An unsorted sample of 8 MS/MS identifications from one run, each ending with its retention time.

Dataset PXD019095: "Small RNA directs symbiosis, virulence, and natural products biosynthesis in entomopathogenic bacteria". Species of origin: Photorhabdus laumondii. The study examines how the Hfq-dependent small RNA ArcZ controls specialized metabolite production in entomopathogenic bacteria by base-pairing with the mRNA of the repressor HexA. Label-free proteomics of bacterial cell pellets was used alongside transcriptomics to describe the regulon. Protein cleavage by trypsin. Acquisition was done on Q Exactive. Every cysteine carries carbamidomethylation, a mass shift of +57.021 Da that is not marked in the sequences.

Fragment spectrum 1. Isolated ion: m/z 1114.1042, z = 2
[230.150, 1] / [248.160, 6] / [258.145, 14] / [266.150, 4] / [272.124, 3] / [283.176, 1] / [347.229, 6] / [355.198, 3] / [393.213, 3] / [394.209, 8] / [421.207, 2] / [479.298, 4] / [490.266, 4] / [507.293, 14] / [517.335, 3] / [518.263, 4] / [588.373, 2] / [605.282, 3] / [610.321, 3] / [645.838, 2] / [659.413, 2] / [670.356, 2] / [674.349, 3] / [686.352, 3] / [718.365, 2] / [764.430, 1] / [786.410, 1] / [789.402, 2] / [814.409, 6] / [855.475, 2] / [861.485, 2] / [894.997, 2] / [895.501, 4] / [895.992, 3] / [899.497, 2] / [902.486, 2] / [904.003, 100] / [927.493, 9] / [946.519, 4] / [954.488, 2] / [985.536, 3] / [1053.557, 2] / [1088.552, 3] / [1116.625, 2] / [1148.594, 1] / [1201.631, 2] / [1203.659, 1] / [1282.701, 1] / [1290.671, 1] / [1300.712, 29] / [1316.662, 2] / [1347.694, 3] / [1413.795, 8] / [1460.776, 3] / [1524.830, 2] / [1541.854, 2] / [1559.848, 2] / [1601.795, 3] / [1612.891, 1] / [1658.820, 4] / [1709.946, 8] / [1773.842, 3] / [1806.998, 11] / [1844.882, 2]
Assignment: SGLYPPAQLPSGLGTEAAGIVTK
Est. probability: 99%
What each peak is: 248.16 y_2; 347.23 y_3; 517.34 y_5; 588.37 y_6; 659.41 y_7; 946.52 y_10; 1116.63 y_12; 1203.66 y_13; 1300.71 y_14; 1413.80 y_15; 1541.85 y_16; 1612.89 y_17; 1709.95 y_18; 855.48 y_18²⁺; 1807.00 y_19; 904.00 y_19²⁺; 985.54 y_20²⁺; 258.15 b_3; 421.21 b_4; 518.26 b_5; 686.35 b_7; 814.41 b_8; 927.49 b_9; 1282.70 y_14-H2O; 1524.83 y_16-NH3; 895.00 y_19-H2O²⁺; 230.15 a_3; 393.21 a_4; 490.27 a_5; 786.41 a_8; 899.50 a_9; 266.15 internal PPA; 355.20 internal LPSG; 394.21 internal PPAQ; 507.29 internal PPAQL; 895.50 y_19-H2O²⁺ isotope; 895.99 y_19-H2O²⁺ 2nd isotope
Probably co-isolated: GDVLADGPSTDLGELALGQNMR, 2+, precursor 1115.05. Ions: 272.12 b_3; 605.28 y_5; 718.37 y_6; 789.40 y_7; 902.49 y_8; 1088.55 y_10; 1201.63 y_11; 1316.66 y_12; 1601.80 y_15; 1658.82 y_16; 1773.84 y_17; 1844.88 y_18
Eluted at 59.7 min

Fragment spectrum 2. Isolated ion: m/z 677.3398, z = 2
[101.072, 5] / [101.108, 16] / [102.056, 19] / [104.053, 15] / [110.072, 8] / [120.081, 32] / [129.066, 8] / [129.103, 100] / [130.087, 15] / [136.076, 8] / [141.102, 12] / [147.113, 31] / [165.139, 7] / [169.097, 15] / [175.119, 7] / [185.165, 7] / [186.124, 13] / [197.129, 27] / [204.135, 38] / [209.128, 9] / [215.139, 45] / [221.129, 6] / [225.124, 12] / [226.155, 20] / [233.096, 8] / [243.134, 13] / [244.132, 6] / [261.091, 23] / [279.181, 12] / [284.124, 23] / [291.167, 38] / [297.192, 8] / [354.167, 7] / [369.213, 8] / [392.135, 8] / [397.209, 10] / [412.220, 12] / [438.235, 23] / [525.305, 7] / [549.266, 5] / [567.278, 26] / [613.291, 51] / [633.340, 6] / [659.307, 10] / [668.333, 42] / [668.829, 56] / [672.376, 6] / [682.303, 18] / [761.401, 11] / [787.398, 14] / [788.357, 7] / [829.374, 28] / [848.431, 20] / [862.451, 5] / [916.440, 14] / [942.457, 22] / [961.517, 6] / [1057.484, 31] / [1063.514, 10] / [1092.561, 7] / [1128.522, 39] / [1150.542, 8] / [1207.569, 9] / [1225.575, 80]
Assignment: KPADLFDEFSGK
Est. probability: 99%
What each peak is: 147.11 y_1; 204.14 y_2; 291.17 y_3; 438.24 y_4; 567.28 y_5; 682.30 y_6; 829.37 y_7; 942.46 y_8; 1057.48 y_9; 1128.52 y_10; 1225.58 y_11; 613.29 y_11²⁺; 226.16 b_2; 297.19 b_3; 412.22 b_4; 525.31 b_5; 672.38 b_6; 787.40 b_7; 916.44 b_8; 1063.51 b_9; 1150.54 b_10; 1207.57 b_11; 129.10 y_1-H2O; 130.09 y_1-NH3; 186.12 y_2-H2O; 549.27 y_5-H2O; 209.13 b_2-NH3; 279.18 b_3-H2O; 101.11 a_1; 668.33 prec-H2O²⁺; 668.83 prec-NH3²⁺; 141.10 internal PA-CO; 169.10 internal PA; 284.12 internal PAD; 397.21 internal PADL; 659.31 internal PADLFD; 102.06 imm. E; 120.08 imm. F
Eluted at 43.4 min

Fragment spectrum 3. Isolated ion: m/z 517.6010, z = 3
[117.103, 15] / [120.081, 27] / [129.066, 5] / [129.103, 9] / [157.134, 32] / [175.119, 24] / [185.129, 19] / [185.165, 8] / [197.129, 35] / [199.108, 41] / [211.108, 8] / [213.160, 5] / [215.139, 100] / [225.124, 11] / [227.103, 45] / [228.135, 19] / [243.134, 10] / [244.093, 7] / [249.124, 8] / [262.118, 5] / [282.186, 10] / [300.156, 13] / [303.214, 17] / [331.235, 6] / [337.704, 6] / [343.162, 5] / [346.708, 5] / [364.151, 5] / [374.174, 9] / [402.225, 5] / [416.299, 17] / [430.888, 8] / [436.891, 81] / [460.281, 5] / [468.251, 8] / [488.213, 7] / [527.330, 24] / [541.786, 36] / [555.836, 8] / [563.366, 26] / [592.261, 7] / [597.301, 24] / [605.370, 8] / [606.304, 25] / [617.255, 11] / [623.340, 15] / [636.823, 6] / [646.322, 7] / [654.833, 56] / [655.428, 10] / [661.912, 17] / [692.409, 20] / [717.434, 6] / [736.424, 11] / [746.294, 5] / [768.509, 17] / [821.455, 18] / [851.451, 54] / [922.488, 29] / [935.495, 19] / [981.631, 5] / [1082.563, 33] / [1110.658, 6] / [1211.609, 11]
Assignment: ELPEFNEEFIKR
Est. probability: 99%
What each peak is: 175.12 y_1; 303.21 y_2; 416.30 y_3; 563.37 y_4; 282.19 y_4²⁺; 692.41 y_5; 346.71 y_5²⁺; 821.46 y_6; 935.50 y_7; 468.25 y_7²⁺; 1082.56 y_8; 541.79 y_8²⁺; 1211.61 y_9; 606.30 y_9²⁺; 654.83 y_10²⁺; 436.89 y_10³⁺; 243.13 b_2; 337.70 y_5-H2O²⁺; 402.23 y_6-H2O²⁺; 597.30 y_9-H2O²⁺; 646.32 y_10-NH3²⁺; 225.12 b_2-H2O; 215.14 a_2; 199.11 internal PE-CO; 227.10 internal PE; 244.09 internal NE; 262.12 internal FN; 374.17 internal PEF; 488.21 internal PEFN; 617.26 internal PEFNE; 746.29 internal PEFNEE; 120.08 imm. F
Eluted at 43.8 min

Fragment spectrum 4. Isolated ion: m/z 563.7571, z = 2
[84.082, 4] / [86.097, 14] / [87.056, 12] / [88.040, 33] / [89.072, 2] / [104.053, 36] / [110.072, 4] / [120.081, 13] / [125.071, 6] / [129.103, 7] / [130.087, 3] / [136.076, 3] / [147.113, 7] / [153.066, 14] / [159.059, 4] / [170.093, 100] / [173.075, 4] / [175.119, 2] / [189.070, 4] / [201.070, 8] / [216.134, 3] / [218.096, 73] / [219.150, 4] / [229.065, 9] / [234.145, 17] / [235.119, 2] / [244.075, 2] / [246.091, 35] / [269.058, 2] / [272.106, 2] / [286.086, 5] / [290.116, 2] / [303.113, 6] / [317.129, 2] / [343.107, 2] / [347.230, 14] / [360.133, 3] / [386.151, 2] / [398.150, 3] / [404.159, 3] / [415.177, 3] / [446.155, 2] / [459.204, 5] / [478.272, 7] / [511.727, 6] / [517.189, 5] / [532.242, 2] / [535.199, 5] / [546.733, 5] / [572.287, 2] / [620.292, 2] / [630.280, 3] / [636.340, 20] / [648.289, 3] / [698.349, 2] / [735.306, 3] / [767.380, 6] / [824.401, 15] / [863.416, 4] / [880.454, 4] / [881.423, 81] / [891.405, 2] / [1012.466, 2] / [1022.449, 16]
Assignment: NMGGMASMLSK
Est. probability: 99%
What each peak is: 147.11 y_1; 234.15 y_2; 347.23 y_3; 478.27 y_4; 636.34 y_6; 767.38 y_7; 824.40 y_8; 881.42 y_9; 1012.47 y_10; 246.09 b_2; 303.11 b_3; 360.13 b_4; 129.10 y_1-H2O; 130.09 y_1-NH3; 216.13 y_2-H2O; 863.42 y_9-H2O; 229.07 b_2-NH3; 286.09 b_3-NH3; 343.11 b_4-NH3; 87.06 a_1; 218.10 a_2; 189.07 internal MG; 272.11 internal MAS-H2O; 290.12 internal MAS; 317.13 internal GGMA; 84.08 imm. K-NH3; 86.10 imm. L/I; 104.05 imm. M
Eluted at 35.2 min

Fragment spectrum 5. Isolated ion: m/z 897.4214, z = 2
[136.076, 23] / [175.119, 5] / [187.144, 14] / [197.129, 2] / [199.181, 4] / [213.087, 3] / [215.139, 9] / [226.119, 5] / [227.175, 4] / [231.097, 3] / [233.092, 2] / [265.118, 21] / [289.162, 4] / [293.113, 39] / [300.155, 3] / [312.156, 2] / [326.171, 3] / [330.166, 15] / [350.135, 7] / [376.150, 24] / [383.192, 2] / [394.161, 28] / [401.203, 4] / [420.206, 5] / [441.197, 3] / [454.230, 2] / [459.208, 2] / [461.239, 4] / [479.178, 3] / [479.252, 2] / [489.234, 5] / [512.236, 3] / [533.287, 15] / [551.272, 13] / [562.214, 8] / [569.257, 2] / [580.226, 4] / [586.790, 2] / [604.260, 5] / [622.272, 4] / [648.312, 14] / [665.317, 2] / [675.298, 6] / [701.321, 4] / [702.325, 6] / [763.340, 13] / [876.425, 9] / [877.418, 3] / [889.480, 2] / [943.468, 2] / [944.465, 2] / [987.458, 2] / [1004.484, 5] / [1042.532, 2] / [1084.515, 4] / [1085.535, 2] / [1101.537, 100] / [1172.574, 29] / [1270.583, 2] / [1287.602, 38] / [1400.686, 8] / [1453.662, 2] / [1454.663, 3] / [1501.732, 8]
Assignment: YETIDAPQIDDLMNR
Est. probability: 99%
What each peak is: 175.12 y_1; 289.16 y_2; 420.21 y_3; 533.29 y_4; 648.31 y_5; 763.34 y_6; 876.43 y_7; 1004.48 y_8; 1101.54 y_9; 551.27 y_9²⁺; 1172.57 y_10; 586.79 y_10²⁺; 1287.60 y_11; 1400.69 y_12; 1501.73 y_13; 293.11 b_2; 394.16 b_3; 622.27 b_5; 987.46 y_8-NH3; 1084.52 y_9-NH3; 1270.58 y_11-NH3; 376.15 b_3-H2O; 489.23 b_4-H2O; 604.26 b_5-H2O; 675.30 b_6-H2O; 265.12 a_2; 187.14 internal TI-CO; 197.13 internal TI-H2O; 213.09 internal ET-H2O; 215.14 internal TI; 226.12 internal PQ; 231.10 internal ET; 300.16 internal IDA; 312.16 internal TID-H2O; 330.17 internal TID; 401.20 internal TIDA; 454.23 internal PQID; 459.21 internal ETID; 569.26 internal PQIDD; 136.08 imm. Y; 877.42 y_7 isotope; 1085.54 y_9-NH3 isotope
Eluted at 52.4 min

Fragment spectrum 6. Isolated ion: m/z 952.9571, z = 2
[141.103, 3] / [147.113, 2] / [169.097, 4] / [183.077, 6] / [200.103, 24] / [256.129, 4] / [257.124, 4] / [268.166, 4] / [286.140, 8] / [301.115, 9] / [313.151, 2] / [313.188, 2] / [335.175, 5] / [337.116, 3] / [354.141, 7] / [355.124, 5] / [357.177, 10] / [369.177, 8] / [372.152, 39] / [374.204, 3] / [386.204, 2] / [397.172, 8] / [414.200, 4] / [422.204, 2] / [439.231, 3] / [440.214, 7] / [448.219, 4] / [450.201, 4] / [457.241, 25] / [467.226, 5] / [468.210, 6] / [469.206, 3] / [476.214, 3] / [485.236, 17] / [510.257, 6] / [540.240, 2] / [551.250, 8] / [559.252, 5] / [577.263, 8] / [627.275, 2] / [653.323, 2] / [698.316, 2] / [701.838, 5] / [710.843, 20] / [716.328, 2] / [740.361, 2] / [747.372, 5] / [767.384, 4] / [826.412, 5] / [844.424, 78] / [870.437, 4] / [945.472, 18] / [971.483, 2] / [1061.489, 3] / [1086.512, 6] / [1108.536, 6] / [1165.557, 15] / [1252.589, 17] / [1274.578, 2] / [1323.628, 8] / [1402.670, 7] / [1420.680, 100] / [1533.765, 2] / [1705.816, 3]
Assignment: AQGDIPASGYTPPVTDGMK
Est. probability: 99%
What each peak is: 147.11 y_1; 335.18 y_3; 450.20 y_4; 551.25 y_5; 747.37 y_7; 844.42 y_8; 945.47 y_9; 1108.54 y_10; 1165.56 y_11; 1252.59 y_12; 1323.63 y_13; 1420.68 y_14; 710.84 y_14²⁺; 1533.77 y_15; 767.38 y_15²⁺; 1705.82 y_17; 200.10 b_2; 257.12 b_3; 372.15 b_4; 485.24 b_5; 653.32 b_7; 740.36 b_8; 1061.49 b_11; 826.41 y_8-H2O; 1402.67 y_14-H2O; 701.84 y_14-H2O²⁺; 183.08 b_2-NH3; 354.14 b_4-H2O; 355.12 b_4-NH3; 467.23 b_5-H2O; 468.21 b_5-NH3; 457.24 a_5; 141.10 internal PA-CO; 169.10 internal PA; 256.13 internal PAS; 286.14 internal GDI; 301.12 internal QGD; 313.15 internal PASG; 414.20 internal QGDI; 476.21 internal PASGY; 510.26 internal PPVTD; 577.26 internal PASGYT; 469.21 b_5-NH3 isotope
Eluted at 36.3 min

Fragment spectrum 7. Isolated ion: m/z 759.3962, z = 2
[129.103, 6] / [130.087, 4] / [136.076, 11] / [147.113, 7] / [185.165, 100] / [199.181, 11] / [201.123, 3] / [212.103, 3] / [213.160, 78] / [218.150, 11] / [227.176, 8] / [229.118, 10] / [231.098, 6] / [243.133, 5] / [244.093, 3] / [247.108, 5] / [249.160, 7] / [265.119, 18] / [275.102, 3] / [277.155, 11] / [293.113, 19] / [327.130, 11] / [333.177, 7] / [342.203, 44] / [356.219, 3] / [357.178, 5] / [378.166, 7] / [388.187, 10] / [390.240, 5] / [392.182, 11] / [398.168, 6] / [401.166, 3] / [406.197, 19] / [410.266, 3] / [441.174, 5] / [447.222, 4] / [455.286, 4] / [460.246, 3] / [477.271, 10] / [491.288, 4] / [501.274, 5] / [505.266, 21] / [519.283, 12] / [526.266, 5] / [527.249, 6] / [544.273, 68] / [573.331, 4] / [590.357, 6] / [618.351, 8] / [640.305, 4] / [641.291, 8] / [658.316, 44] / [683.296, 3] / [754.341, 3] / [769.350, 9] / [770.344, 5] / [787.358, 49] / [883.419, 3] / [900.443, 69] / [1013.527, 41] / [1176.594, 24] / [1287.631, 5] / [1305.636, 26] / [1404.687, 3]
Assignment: LVEYLLENPNDAK
Est. probability: 99%
What each peak is: 147.11 y_1; 218.15 y_2; 333.18 y_3; 447.22 y_4; 544.27 y_5; 658.32 y_6; 787.36 y_7; 900.44 y_8; 1013.53 y_9; 1176.59 y_10; 1305.64 y_11; 213.16 b_2; 342.20 b_3; 505.27 b_4; 618.35 b_5; 129.10 y_1-H2O; 130.09 y_1-NH3; 201.12 y_2-NH3; 526.27 y_5-H2O; 527.25 y_5-NH3; 640.31 y_6-H2O; 641.29 y_6-NH3; 769.35 y_7-H2O; 883.42 y_8-NH3; 1287.63 y_11-H2O; 185.17 a_2; 477.27 a_4; 590.36 a_5; 199.18 internal LL-CO; 212.10 internal NP; 227.18 internal LL; 229.12 internal VE; 243.13 internal LE; 244.09 internal EN; 249.16 internal YL-CO; 265.12 internal EY-CO; 275.10 internal EY-H2O; 277.16 internal YL; 293.11 internal EY; 327.13 internal PND; 356.22 internal LLE; 357.18 internal LEN; 388.19 internal EYL-H2O; 390.24 internal YLL; 392.18 internal VEY; 398.17 internal PNDA; 406.20 internal EYL; 441.17 internal NPND; 519.28 internal EYLL; 136.08 imm. Y; 770.34 y_7-H2O isotope
Eluted at 43.3 min

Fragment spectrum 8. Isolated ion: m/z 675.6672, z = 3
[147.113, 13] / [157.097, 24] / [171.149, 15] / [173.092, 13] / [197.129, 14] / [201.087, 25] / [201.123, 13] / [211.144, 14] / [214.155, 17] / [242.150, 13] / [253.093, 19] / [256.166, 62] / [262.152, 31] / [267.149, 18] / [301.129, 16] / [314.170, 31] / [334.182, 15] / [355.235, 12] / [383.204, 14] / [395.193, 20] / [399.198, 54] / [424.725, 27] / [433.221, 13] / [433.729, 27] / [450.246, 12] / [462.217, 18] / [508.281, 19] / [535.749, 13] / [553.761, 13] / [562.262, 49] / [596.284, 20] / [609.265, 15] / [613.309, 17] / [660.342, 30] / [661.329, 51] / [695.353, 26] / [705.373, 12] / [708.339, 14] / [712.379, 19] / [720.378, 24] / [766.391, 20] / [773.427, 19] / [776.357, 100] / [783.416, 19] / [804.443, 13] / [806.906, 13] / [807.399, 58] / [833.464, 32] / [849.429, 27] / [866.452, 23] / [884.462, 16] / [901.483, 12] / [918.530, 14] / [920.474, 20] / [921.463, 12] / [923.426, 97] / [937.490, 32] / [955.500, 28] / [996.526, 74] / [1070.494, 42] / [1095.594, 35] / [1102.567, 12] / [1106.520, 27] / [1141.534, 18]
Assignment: QLAHYVATAFFDVYHDK
Est. probability: 99%
What each peak is: 147.11 y_1; 399.20 y_3; 562.26 y_4; 661.33 y_5; 776.36 y_6; 923.43 y_7; 462.22 y_7²⁺; 1070.49 y_8; 535.75 y_8²⁺; 1141.53 y_9; 242.15 b_2; 450.25 b_4; 613.31 b_5; 712.38 b_6; 783.42 b_7; 884.46 b_8; 955.50 b_9; 1102.57 b_10; 433.22 b_4-NH3; 596.28 b_5-NH3; 695.35 b_6-NH3; 766.39 b_7-NH3; 383.20 b_7-H2O²⁺; 866.45 b_8-H2O; 433.73 b_8-H2O²⁺; 937.49 b_9-H2O; 214.16 a_2; 173.09 internal AT; 253.09 internal HD; 301.13 internal HY; 334.18 internal YVA
Eluted at 54.5 min